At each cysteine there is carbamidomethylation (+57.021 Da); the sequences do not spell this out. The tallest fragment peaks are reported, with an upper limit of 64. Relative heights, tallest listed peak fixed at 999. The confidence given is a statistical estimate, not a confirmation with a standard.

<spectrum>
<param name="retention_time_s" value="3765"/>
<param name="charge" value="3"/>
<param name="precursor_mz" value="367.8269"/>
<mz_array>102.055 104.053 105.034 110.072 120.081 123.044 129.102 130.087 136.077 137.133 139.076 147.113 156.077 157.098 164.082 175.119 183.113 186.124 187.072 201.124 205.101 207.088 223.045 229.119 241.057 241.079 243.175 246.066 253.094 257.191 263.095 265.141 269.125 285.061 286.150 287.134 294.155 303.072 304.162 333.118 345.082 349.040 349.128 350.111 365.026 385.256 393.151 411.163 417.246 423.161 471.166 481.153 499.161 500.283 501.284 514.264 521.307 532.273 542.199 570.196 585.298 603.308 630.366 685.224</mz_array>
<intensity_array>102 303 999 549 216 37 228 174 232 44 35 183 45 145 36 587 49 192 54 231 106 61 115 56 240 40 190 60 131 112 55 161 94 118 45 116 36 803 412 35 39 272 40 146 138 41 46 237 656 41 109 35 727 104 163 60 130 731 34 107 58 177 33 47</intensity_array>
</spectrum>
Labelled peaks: y1 +R at 175.119, y2 +E at 304.162, y3 +L at 417.246, y4 +D at 532.273, y5 +A at 603.308, b2 +HN[+0.9840] at 253.094, b4 +DM at 499.161, b5 +A at 570.196, b6 +D at 685.224, y2-H2O at 286.150, y2-NH3 at 287.134, y4-H2O at 514.264, y5-H2O at 585.298, b3-H2O at 350.111, b4-H2O at 481.153, b4-H2O(2+) at 241.079, a4 at 471.166, internal-AD at 187.072, internal-DL-CO at 201.124, internal-DL at 229.119, immonium E at 102.055, immonium M at 104.053, immonium H at 110.072
Possible identities:
1) HN[+0.9840]DMADLER - 99%
PTMs: deamidation on N2; Monoisotopic mass: 1100.4557 Da; Mass error: +2.9 ppm; Intensity explained: 47%; Bond coverage: 6 of 8; Precursor neutral mass: 1100.459 Da; Residues whose order the peaks leave open: H1-N2, D3-M4

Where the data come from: The sample was sourced from Homo sapiens. Recorded for this sample: material: colorectal tissue, microdissected cells (FFPE); clinical group: adenoma. Proteolysis: trypsin. Fragmentation | HCD.